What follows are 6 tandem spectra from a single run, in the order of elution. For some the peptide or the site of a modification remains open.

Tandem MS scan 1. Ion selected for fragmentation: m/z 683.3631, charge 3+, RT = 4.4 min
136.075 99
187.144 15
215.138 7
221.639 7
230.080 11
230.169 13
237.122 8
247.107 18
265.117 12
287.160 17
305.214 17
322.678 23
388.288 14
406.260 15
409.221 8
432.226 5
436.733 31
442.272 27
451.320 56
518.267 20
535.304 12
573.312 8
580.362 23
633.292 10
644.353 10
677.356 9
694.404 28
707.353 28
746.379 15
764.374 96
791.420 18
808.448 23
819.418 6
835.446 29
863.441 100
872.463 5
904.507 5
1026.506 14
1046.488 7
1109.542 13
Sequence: [TMTpro]-TEGDGVYTLNNEK[TMTpro]
Certainty: almost certain
Also possible: none close
Mass error: -2.2 ppm | Explained intensity: 73% | Organism: Homo sapiens
Ion assignments:
immonium Y	136.075
internal-TL-28	187.144
internal-TL	215.138
internal-YT-28	237.122
internal-YT-18	247.107
internal-YT	265.117
whole tag	305.214
b1	406.260
y1	451.320
b2	535.304
y2	580.362
precursor-18^3+	677.356
y3	694.404
b4	707.353
b5	764.374
y4-17	791.420
y4	808.448
a6	835.446
b6	863.441
y5-17	904.507
b7	1026.506
b8-18	1109.542
Another precursor seems to contribute: [TMTpro]-HMALDMGNEIDTQNR, charge 3, m/z 683.66; its peaks: y4 518.267, b2 573.312, y5 633.292, b3 644.353, y6 746.379, b5 872.463, y9 1046.488

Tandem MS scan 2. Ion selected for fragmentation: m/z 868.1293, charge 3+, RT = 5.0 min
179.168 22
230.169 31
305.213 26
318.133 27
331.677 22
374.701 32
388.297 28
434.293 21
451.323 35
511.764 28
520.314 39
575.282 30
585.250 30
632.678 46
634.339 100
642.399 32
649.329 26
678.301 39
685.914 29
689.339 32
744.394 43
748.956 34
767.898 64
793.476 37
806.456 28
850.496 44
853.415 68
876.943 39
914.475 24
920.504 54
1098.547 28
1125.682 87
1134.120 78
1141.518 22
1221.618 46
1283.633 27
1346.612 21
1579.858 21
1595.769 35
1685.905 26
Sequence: [TMTpro]-VDDEPMDVDK[TMTpro]GPGSTK[TMTpro]
Certainty: highly likely
Also possible: none close
Mass error: -4.5 ppm | Explained intensity: 28% | Organism: Homo sapiens
Ion assignments:
whole tag	305.213
y1-17	434.293
y1	451.323
b3	634.339
y9^2+	748.956
y5	793.476
y10^2+	806.456
y6	850.496
b10^2+	876.943
y12^2+	920.504

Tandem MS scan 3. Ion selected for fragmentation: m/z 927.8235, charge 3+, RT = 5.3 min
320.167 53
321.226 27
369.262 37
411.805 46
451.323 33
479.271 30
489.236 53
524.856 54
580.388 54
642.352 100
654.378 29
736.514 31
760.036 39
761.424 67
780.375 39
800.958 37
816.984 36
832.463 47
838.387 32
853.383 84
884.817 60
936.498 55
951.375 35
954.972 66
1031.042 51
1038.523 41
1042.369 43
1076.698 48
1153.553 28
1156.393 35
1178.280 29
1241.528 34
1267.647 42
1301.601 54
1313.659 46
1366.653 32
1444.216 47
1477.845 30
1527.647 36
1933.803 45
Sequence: [TMTpro]-K[TMTpro]LPEPPDNEDEDEDVK[TMTpro]
Certainty: more likely than not
Also possible: none close
Ion assignments:
b1^2+	369.262
y1	451.323
y12^2+	853.383
y6	1038.523
b4	1076.698
y7	1153.553

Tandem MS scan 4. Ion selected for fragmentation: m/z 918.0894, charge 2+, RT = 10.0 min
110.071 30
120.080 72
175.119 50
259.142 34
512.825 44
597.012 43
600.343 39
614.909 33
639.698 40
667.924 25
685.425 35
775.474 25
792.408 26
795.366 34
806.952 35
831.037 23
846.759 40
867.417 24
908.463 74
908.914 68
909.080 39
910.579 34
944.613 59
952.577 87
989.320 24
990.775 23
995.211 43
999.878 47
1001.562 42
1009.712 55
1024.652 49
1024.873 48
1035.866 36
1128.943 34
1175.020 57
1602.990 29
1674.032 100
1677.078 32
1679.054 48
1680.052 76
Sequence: [TMTpro]-TWK[TMTpro]PTLVILR
Certainty: about even
Also possible: none close
Ion assignments:
y1	175.119
b9^2+	831.037
precursor-18^2+	909.080
b3	1024.652

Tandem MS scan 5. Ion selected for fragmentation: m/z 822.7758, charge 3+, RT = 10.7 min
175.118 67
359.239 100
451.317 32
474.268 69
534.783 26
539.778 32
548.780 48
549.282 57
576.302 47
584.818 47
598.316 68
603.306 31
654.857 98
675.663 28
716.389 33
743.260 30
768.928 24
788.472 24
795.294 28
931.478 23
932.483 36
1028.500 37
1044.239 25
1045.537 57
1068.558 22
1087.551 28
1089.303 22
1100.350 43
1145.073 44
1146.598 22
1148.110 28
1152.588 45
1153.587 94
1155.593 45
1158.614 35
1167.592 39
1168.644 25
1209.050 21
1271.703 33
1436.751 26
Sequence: [TMTpro]-RFEEETVLLNSQLEDAIR
Certainty: almost certain
Also possible: none close
Mass error: -1.3 ppm | Explained intensity: 46% | Organism: Homo sapiens
Ion assignments:
y1	175.118
y3	359.239
y4	474.268
b6-18^2+	539.778
b6^2+	548.780
b6^2+ M+1	549.282
b7^2+	598.316
y5	603.306
b8^2+	654.857
y6	716.389
y8	931.478
y9-17	1028.500
b17^2+	1146.598
y10	1158.614
y11	1271.703

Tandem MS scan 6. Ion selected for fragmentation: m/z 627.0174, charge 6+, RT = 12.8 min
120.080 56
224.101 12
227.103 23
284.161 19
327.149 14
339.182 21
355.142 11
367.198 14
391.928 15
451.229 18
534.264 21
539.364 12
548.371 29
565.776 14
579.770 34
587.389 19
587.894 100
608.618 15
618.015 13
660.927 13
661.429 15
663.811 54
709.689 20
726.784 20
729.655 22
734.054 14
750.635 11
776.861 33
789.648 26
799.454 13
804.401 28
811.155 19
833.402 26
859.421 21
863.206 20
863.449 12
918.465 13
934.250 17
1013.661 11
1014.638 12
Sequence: [TMTpro]-THTC[Carbamidomethyl]PPC[Carbamidomethyl]PAPELLGGPSVFLFPPK[TMTpro]PK[TMTpro]
Certainty: highly likely
Also possible: none close
Mass error: -2.9 ppm | Explained intensity: 56%
Ion assignments:
immonium F	120.080
internal-PE	227.103
internal-PSV	284.161
internal-C[Carbamidomethyl]PP	355.142
b5^2+	451.229
y4^2+	539.364
y2	548.371
b7^2+	579.770
y5^2+	587.894
y6^2+	661.429
b9^2+	663.811
b11^2+	776.861
b4	804.401
y17^3+	811.155
b12^2+	833.402
b14^2+	918.465

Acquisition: The sample was prepared from Homo sapiens. Sample conditions: run type: fraction series; material: spinal cord tissue; extract: high-pH reversed-phase peptide fraction; fraction: 57. Protein cleavage by trypsin. MS2 spectra: HCD, acquired on Orbitrap Astral.